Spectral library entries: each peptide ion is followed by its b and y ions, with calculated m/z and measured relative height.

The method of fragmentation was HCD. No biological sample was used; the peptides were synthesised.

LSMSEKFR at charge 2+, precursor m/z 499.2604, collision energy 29
175.119	9	y1
201.123	28	b2
322.187	7	y2
333.682	13	y5^2+
399.202	51	y6^2+
419.196	2	b4
442.718	100	y7^2+
450.282	19	y3
579.325	18	y4
666.357	75	y5
676.333	2	b6
797.397	67	y6
823.402	2	b7
884.429	58	y7

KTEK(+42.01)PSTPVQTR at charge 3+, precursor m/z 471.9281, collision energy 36
175.119	9	y1
230.150	5	b2
265.153	4	b4^2+
276.167	5	y2
300.677	22	y5^2+
359.193	6	b3
404.225	30	y3
456.245	1	b8^2+
503.294	29	y4
529.298	40	b4
600.346	100	y5
626.351	3	b5
701.394	6	y6
713.383	5	b6
788.426	3	y7
814.430	5	b7

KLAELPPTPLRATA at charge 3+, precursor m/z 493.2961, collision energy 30
191.103	1	y2
242.186	5	b2
313.223	2	b3
314.692	43	y6^2+
326.705	22	b6^2+
365.216	1	y7^2+
375.231	4	b7^2+
413.743	2	y8^2+
418.241	5	y4
425.755	5	b8^2+
442.266	11	b4
462.269	21	y9^2+
531.325	10	y5
555.350	100	b5
628.378	100	y6
652.403	21	b6
729.425	9	y7
826.478	19	y8
850.503	5	b8

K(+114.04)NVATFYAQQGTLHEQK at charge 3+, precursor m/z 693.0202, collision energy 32
147.113	26	y1
275.171	15	y2
404.214	19	y3
456.257	24	b3
527.294	22	b4
541.273	57	y4
570.294	17	y10^2+
628.341	37	b5
651.826	17	y11^2+
654.357	19	y5
725.360	16	y12^2+
755.405	19	y6
775.410	93	b6
811.402	18	y14^2+
812.426	100	y7
938.473	38	b7
940.485	40	y8
1009.510	27	b8
1068.543	30	y9
1139.580	38	y10

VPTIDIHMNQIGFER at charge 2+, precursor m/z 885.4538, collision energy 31
175.119	18	y1
197.128	15	b2
298.176	23	b3
304.162	5	y2
411.260	5	b4
451.230	3	y3
508.251	26	y4
526.287	36	b5
566.272	24	y9^2+
621.336	12	y5
622.814	16	y10^2+
639.371	11	b6
680.327	17	y11^2+
736.869	19	y12^2+
749.394	10	y6
776.430	11	b7
787.393	17	y13^2+
835.920	100	y14^2+
863.437	39	y7
907.471	6	b8
994.477	55	y8
1021.514	2	b9
1131.536	81	y9
1149.572	4	b10
1244.620	26	y10
1262.656	4	b11
1359.647	38	y11
1472.731	8	y12
1573.779	13	y13
1595.789	2	b14
1670.832	3	y14

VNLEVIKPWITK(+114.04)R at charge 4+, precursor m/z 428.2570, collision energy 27
175.119	8	y1
214.119	49	b2
259.656	7	y3^2+
316.198	3	y4^2+
327.203	11	b3
417.257	25	y2
418.928	5	y9^3+
447.276	1	b8^2+
456.245	13	b4
457.764	34	y6^2+
499.636	6	y11^3+
512.636	2	b12^3+
518.305	91	y3
521.811	42	y7^2+
540.316	2	b9^2+
555.314	6	b5
578.353	26	y8^2+
627.888	65	y9^2+
631.389	14	y4
668.398	4	b6
692.409	100	y10^2+
748.951	9	y11^2+
796.493	1	b7
817.468	5	y5
914.521	64	y6
1042.616	4	y7
1079.625	2	b9

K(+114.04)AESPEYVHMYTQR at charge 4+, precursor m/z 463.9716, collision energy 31
175.119	16	y1
222.116	4	b3^2+
303.178	5	y2
314.182	31	b2
349.668	4	y5^2+
404.225	22	y3
418.198	73	y6^2+
441.877	88	y10^3+
443.225	72	b3
467.732	20	y7^2+
530.257	43	b4
549.263	57	y8^2+
567.289	59	y4
613.785	48	y9^2+
627.310	5	b5
662.311	100	y10^2+
698.329	82	y5
705.827	27	y11^2+
756.352	5	b6
835.388	70	y6
934.456	19	y7
1097.520	13	y8
1226.562	4	y9

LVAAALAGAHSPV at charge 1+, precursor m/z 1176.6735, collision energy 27
439.230	17	y4
539.355	6	b6
567.289	12	y6
638.326	11	y7
667.414	5	b8
738.451	19	b9
875.510	35	b10
962.542	100	b11

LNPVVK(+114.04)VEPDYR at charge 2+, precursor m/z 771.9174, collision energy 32
175.119	14	y1
228.134	46	b2
325.187	17	b3
338.182	100	y2
424.255	13	b4
510.759	8	y7^2+
523.324	5	b5
550.262	55	y4
560.293	15	y8^2+
658.354	78	y10^2+
679.305	41	y5
715.375	6	y11^2+
778.373	74	y6
1020.511	85	y7
1119.579	87	y8
1218.648	13	y9
1315.700	39	y10

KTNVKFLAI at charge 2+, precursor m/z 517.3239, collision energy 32
132.102	74	y1
203.139	100	y2
230.150	13	b2
316.223	6	y3
344.193	8	b3
359.716	9	b6^2+
416.258	28	b7^2+
443.261	60	b4
451.777	26	b8^2+
463.292	4	y4
571.356	40	b5
591.386	26	y5
690.455	15	y6
718.425	23	b6
804.498	25	y7
831.509	42	b7
902.546	32	b8
905.545	30	y8

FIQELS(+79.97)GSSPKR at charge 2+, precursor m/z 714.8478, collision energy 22
175.119	40	y1
261.160	41	b2
389.218	79	b3
400.267	33	y3
487.299	66	y4
518.261	73	b4
584.772	94	y10^2+
631.352	50	y6
641.314	20	y11^2+
798.343	100	b6
911.435	62	y8
1040.477	46	y9
1168.536	24	y10

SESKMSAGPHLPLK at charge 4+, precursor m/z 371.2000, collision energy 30
147.113	100	y1
217.082	30	b2
260.197	22	y2
304.200	2	y5^2+
352.726	15	y6^2+
357.250	69	y3
381.237	29	y7^2+
416.756	13	y8^2+
422.573	11	y12^3+
432.209	3	b4
460.272	28	y9^2+
470.334	23	y4
506.729	9	b10^2+
525.792	22	y10^2+
607.393	10	y5
704.445	9	y6
761.467	10	y7
778.340	8	b8
832.504	9	y8
875.393	2	b9
919.536	13	y9

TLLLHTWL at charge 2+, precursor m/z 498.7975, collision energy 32
132.102	44	y1
215.139	100	b2
556.288	42	y4
669.372	30	y5
679.414	15	b6
782.456	75	y6